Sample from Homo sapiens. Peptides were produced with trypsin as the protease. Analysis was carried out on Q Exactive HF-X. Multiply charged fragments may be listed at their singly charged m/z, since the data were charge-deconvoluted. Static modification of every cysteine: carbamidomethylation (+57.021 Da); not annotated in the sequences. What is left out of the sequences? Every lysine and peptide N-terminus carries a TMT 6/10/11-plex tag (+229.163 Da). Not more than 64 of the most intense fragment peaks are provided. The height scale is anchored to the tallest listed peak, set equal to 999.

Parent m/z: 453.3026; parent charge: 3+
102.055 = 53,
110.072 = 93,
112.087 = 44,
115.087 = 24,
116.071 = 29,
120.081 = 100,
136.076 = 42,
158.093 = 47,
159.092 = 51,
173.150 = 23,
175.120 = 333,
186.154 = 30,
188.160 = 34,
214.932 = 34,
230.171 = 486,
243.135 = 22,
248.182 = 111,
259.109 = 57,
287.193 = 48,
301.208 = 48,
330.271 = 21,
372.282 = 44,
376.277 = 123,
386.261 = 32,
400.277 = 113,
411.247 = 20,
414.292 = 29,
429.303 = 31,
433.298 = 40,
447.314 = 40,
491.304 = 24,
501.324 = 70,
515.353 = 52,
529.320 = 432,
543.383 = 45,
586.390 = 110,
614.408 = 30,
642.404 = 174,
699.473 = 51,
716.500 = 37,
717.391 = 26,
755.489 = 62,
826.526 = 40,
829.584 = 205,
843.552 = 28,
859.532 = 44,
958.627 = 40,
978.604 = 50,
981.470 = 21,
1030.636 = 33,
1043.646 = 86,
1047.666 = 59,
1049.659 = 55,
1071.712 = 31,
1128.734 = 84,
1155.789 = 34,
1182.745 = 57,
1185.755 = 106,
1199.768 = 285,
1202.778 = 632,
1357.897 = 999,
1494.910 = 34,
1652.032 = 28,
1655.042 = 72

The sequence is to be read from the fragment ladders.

The precursor at m/z 453.3026 with charge 3+ has a neutral mass of 1356.886 Da.

Beginning at water plus a proton (19.018), read the y ions from the C-terminus:
y1 175.120: +156.102 = R
y(n) 716.500: +541.380 = an open gap
y(n) 829.584: +113.084 = L/I
y(n) 958.627: +129.043 = E
y(n) 1071.712: +113.085 = L/I
From: last y ion; to: whole peptide (MH+); difference: 286.18 = G with the terminal +229.16

b series, read from the N-terminus, beginning at a proton (1.007):
b1 287.193: +286.186 = G with the terminal +229.16
b2 400.277: +113.084 = L/I
b3 529.320: +129.043 = E
b4 642.404: +113.084 = L/I
b5 755.489: +113.085 = L/I
b6 826.526: +71.037 = A
End of the b ladder to MH+ - H2O: 513.36 = a mass that would fit K(+229.16) + R

From b 826.526, y 175.120 and the neutral mass: 357.25 = K(+229.16)

Peptide match GLEILAKR; calc. mass 1356.886 Da. Note that the steps do not separate L from I.

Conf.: confident, 99%
Annotation:
175.12: y1
716.50: y4
829.58: y5
958.63: y6
1071.71: y7
287.19: b1
400.28: b2
529.32: b3
642.40: b4
755.49: b5
826.53: b6
158.09: y1-NH3
515.35: y2-NH3
586.39: y3-NH3
699.47: y4-NH3
372.28: a2
501.32: a3
614.41: a4
1357.90: parent
102.06: Imm-E
112.09: Imm-R-NH3
230.17: cleaved tag